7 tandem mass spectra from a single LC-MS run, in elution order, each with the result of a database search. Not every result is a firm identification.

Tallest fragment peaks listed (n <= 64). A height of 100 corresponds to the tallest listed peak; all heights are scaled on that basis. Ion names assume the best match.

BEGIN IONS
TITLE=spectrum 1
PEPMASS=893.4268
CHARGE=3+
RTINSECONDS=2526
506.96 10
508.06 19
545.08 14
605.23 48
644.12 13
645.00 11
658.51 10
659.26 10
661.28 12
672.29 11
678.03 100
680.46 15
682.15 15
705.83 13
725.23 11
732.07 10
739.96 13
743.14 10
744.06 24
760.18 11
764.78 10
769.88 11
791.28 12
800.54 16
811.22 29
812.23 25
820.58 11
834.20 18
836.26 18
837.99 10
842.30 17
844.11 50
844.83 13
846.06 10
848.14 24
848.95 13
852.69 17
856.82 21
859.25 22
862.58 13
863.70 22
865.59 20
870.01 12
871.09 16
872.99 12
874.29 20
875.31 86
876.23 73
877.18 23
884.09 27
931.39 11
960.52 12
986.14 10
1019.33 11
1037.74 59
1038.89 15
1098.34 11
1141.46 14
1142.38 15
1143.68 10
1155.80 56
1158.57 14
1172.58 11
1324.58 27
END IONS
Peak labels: 678.03 [y14++], 1037.74 [y21++], 1155.80 [b23++], 605.23 [b5], 1324.58 [b12], 960.52 [b19++], 791.28 [y16++], 760.18 [b14++], 672.29 [y6]
Sequence: RFDSVPPPSDPEPPATAASSSSEPPR (uncertain, 50%)

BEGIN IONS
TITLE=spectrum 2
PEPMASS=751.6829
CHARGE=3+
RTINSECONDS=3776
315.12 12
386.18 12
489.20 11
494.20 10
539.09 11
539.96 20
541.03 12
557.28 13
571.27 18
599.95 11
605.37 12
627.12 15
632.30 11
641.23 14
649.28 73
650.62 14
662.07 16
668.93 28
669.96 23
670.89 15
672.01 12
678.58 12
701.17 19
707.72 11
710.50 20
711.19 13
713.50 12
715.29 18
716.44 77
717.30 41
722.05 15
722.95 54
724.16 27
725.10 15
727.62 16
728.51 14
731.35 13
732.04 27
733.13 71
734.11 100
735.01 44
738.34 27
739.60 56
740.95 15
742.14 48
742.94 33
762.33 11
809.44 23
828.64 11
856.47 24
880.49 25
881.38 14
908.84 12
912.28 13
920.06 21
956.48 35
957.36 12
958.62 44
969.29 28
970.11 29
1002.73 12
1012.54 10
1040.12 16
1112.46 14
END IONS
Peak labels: 649.28 [b12++ or y12++], 722.95 [b13++], 958.62 [b18++], 956.48 [y8], 738.34 [y6], 880.49 [b16++], 809.44 [y7], 571.27 [b10++], 1040.12 [b19++], 1112.46 [y10], 599.95 [b11++], 494.20 [y4]
Sequence: EGHPVC[+57.0215]YNALGVFADEGVYR (probable, 95%)
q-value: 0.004

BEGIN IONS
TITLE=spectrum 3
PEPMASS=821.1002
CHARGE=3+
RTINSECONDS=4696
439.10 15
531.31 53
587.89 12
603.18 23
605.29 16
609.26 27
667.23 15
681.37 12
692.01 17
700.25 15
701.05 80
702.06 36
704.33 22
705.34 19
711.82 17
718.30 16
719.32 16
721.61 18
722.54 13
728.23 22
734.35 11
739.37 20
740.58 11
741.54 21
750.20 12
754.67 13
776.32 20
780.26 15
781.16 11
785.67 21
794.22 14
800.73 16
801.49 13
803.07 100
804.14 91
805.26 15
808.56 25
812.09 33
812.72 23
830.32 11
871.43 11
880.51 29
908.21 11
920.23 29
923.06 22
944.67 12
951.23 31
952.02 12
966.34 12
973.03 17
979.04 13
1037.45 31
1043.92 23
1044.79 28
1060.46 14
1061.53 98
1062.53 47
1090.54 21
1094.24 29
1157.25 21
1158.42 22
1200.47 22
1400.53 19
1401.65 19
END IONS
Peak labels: 1061.53 [y11], 701.05 [b13++], 531.31 [y11++], 1062.53 [y11 13C], 880.51 [y17++], 1094.24 [b21++], 603.18 [y7], 1158.42 [b23++], 704.33 [y8], 1400.53 [b13], 1060.46 [b10], 587.89 [y12++], 966.34 [y19++], 830.32 [b8]
Sequence: IELSSTAQTEINLPFITADAAGAK (probable, 90%)
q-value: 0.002

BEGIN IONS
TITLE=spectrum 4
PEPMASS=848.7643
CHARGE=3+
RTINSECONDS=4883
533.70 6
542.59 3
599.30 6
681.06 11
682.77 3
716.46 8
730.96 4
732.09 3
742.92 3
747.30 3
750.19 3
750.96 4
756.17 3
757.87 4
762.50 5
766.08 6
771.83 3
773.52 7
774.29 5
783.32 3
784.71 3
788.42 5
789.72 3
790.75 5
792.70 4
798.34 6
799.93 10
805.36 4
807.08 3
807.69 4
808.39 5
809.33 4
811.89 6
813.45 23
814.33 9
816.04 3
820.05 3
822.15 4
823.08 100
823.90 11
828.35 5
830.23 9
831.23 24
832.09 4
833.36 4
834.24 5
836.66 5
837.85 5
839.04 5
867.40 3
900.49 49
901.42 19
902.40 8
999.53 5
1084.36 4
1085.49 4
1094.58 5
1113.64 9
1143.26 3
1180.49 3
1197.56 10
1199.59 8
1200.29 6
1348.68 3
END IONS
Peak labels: 823.08 [b15++], 900.49 [y8], 831.23 [y15++], 813.45 [y7], 901.42 [y8 13C], 681.06 [b12++], 1197.56 [b11], 814.33 [y7 13C], 1113.64 [y10], 716.46 [y6 or b13++], 1199.59 [b22++], 599.30 [b11++], 999.53 [y9], 730.96 [y13++]
Sequence: NPDDNTQVSLIYANVSPDDILLK (probable, 90%)
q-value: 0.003

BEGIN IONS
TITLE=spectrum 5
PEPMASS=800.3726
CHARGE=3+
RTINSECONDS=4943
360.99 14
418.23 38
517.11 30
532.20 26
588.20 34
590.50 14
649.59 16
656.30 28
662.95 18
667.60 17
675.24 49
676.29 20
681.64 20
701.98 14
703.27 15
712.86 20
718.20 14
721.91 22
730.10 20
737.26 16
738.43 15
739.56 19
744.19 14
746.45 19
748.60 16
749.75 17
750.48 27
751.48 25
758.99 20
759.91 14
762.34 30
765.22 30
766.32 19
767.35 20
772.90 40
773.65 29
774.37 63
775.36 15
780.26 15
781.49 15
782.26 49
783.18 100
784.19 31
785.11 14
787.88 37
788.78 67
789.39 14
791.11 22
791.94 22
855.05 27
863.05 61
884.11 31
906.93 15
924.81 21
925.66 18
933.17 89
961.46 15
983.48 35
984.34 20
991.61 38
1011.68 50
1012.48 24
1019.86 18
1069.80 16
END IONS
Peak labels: 774.37 [y8], 863.05 [b16++], 675.24 [y7], 418.23 [y4], 991.61 [b19++], 588.20 [y6], 762.34 [b7], 517.11 [y5], 532.20 [b5-H2O or b10++], 676.29 [y7 13C], 1019.86 [b20++], 662.95 [b12++], 775.36 [y8 13C], 360.99 [y3], 744.19 [b7-H2O]
Sequence: EASDM[+15.9949]VLADDNFSTIVSAVGEGR (probable, 90%)
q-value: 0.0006

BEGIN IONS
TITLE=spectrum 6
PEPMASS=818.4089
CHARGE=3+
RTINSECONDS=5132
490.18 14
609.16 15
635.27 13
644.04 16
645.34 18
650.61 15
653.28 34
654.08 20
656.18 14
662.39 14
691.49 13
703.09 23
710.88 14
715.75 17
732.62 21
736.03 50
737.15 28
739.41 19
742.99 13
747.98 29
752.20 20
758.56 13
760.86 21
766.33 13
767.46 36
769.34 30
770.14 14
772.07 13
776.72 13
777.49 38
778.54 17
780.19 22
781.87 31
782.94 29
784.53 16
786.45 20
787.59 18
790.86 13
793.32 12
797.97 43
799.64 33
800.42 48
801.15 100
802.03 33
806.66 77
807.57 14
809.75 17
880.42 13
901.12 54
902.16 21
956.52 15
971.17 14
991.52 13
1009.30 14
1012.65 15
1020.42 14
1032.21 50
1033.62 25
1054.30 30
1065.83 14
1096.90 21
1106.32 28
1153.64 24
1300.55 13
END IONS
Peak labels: 901.12 [b16++], 1032.21 [b18++], 653.28 [y5], 1153.64 [b11], 739.41 [b7], 971.17 [y16++], 1020.42 [y17++], 1009.30 [y8], 490.18 [y4], 1300.55 [y10], 766.33 [y6], 635.27 [y5-H2O], 880.42 [y7]
Sequence: NEGLVLLADEVYQENIYVEDK (secure, 98%)
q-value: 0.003

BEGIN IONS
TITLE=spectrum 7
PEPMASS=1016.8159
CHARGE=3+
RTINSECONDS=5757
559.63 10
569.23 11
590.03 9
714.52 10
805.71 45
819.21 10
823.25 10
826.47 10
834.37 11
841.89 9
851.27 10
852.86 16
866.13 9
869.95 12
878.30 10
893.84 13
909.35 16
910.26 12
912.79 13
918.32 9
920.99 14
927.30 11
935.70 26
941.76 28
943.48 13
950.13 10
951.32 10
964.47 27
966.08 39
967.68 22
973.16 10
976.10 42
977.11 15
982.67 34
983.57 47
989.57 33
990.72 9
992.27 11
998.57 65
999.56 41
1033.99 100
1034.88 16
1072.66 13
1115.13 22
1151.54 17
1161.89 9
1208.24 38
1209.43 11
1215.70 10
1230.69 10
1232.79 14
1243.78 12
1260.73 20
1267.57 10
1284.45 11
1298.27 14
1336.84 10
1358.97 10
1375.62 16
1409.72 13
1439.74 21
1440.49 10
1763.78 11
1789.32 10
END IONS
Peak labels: 1033.99 [y20++], 805.71 [y15++], 982.67 [b8], 964.47 [b8-H2O], 1439.74 [b13], 1260.73 [y24++], 1358.97 [b25++], 1230.69 [y11]
Sequence: DINWPLGWPVGGFPGPQGPYYC[+57.0215]SIGADK (probable, 85%)
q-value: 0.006

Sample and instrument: The protein sample was treated with trypsin for digestion. Method used for fragmentation: CID. The fragment scans are low resolution (about ±0.5 m/z).